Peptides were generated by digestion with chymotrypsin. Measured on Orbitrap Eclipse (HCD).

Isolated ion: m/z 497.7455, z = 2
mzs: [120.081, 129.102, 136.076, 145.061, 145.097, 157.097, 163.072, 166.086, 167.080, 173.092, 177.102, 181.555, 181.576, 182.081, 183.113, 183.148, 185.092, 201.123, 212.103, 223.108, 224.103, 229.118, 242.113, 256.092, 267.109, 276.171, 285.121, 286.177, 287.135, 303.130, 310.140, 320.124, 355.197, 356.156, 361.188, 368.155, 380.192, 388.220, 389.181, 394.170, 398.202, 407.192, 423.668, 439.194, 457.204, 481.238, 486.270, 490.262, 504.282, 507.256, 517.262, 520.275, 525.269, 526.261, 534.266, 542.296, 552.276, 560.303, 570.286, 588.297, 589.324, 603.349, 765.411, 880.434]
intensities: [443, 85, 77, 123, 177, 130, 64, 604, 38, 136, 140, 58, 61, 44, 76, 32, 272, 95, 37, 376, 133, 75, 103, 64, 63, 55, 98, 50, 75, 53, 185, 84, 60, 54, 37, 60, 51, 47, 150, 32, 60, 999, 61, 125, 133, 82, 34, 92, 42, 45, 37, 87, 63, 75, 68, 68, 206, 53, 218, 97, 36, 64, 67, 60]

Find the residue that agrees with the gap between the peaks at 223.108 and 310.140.
The residue matching the gap of 87.032 is serine (S), residue mass 87.032.

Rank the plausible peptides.
ATGGSTLPSGF - near certain, 99%

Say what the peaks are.
  166.09 y1
  223.11 y2
  310.14 y3
  407.19 y4
  520.28 y5
  173.09 b2
  287.14 b4
  588.30 b7
  389.18 y4-H2O
  212.10 b3-H2O
  356.16 b5-H2O
  457.20 b6-H2O
  570.29 b7-H2O
  145.10 a2
  560.30 a7
  145.06 internal-GS
  157.10 internal-PS-CO
  167.08 internal-PS-H2O
  185.09 internal-PS
  224.10 internal-PSG-H2O
  242.11 internal-PSG
  303.13 internal-TGGS
  355.20 internal-LPSG
  120.08 Imm-F

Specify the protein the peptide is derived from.
Myelin and lymphocyte protein (MAL, P21145), residues 6 to 16.

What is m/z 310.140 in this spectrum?
The annotation at m/z 310.140 is y3, which stands for the last 3 residues (SGF), charge 1+.

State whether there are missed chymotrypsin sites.
Zero.